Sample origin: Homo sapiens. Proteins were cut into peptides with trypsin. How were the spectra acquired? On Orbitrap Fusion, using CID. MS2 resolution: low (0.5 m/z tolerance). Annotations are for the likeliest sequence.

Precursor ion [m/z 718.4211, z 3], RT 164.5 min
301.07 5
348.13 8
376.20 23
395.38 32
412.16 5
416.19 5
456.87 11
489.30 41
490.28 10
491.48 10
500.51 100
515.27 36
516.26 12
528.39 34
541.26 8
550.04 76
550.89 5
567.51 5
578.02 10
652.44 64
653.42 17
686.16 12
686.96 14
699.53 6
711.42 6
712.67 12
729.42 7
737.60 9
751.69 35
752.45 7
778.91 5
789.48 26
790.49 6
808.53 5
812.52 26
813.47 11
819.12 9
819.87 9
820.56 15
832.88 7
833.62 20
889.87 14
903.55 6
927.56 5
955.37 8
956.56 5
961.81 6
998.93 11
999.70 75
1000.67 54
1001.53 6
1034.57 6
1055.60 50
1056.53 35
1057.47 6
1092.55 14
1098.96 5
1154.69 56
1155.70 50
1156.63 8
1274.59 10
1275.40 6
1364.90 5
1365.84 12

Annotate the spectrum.
376.20,y1+ +K[TMT6plex]
489.30,y2+ +L
652.44,y3+ +Y
789.48,y4+ +H
395.38,y4++
999.70,y6+ +PL
500.51,y6++
550.04,y7++ +V
416.19,b1+ +[TMT6plex]-W
515.27,b2+ +V
699.53,b4+ +PS
812.52,b5+ +L
1055.60,b7+ +NE
528.39,b7++
1154.69,b8+ +V
578.02,b8++
1364.90,b10+ +PL
751.69,b11++ +H
832.88,b12++ +Y
889.87,b13++ +L
712.67,parent-H2O+++
490.28,y2+ M+1
516.26,b2+ M+1
653.42,y3+ M+1
790.49,y4+ M+1
813.47,b5+ M+1
1000.67,y6+ M+1
1056.53,b7+ M+1
1155.70,b8+ M+1

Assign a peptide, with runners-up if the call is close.
  [TMT6plex]-WVPSLNEVPLHYLK[TMT6plex], near certain

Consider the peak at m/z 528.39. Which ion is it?
Ion: b7++. m/z: 528.39. Corresponds to the first 7 residues (WVPSLNE), charge 2+.

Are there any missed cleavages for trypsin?
Count: 0.